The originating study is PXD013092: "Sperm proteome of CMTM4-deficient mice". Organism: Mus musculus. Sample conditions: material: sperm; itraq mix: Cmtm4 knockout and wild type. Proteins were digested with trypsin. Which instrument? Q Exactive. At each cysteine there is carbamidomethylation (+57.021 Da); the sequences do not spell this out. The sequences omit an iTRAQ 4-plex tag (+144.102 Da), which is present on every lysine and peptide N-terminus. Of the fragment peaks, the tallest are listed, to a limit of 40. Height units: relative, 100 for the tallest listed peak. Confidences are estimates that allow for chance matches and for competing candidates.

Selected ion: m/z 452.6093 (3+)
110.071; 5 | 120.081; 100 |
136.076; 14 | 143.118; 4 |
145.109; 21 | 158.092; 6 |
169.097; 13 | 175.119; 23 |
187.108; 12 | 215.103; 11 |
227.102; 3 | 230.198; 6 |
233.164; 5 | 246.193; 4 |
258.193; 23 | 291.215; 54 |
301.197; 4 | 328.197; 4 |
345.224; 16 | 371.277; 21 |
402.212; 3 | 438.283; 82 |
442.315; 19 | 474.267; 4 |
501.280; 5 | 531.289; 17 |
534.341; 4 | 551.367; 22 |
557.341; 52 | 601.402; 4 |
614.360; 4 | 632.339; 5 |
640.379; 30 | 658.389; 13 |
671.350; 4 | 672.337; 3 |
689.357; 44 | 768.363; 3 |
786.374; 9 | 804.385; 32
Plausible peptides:
1) IIADTFLFK (secure, 99%)
Formula: C61[13C]6H106N12[15N]2O15 | Calculated mass: 1354.8104 Da | Error: -3.2 ppm | Explained intensity: 63% | Cleavages seen: 8 of 8 | Taxon: Mus musculus | Observed mass: 1354.806 Da | Order not fixed by the main ion series: none
Assignments: 120.081 immonium F, 438.283 y2, 291.215 y1, 557.341 b4, 640.379 b5-H2O, 258.193 b1, 551.367 y3, 145.109 tag ion, 371.277 b2, 442.315 b3, 658.389 b5, 230.198 a1, 534.341 y3-NH3